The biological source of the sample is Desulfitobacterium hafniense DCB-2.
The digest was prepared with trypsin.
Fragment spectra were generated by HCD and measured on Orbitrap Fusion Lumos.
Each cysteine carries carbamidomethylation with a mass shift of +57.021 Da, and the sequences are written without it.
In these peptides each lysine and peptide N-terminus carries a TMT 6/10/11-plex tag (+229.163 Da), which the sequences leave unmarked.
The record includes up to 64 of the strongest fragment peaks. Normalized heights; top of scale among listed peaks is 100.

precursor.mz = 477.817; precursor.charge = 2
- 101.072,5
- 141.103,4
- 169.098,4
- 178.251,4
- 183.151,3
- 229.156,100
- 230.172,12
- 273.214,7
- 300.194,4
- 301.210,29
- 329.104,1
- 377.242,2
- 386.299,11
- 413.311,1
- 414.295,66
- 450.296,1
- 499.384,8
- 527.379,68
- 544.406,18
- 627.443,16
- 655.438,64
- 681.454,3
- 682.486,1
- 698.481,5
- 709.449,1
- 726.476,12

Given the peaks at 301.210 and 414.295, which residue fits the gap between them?
They sit 113.085 apart, and that matches leucine or isoleucine (L/I) (residue mass 113.084).

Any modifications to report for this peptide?
No reportable modification.

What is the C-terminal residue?
That is leucine or isoleucine (L/I).

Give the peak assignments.
imm. Q 101.072
int(AP-CO) 141.103
int(AP) 169.098
y2 229.156
intact tag 230.172
a1 273.214
y3 300.194
b1 301.210
a2 386.299
b2 414.295
a3 499.384
b3 527.379
a4 627.443
b4 655.438
a5 698.481
b5-NH3 709.449
b5 726.476

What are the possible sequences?
ALLQAPL
Probability correct: 0.95

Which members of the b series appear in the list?
b1, b2, b3, b4 and b5.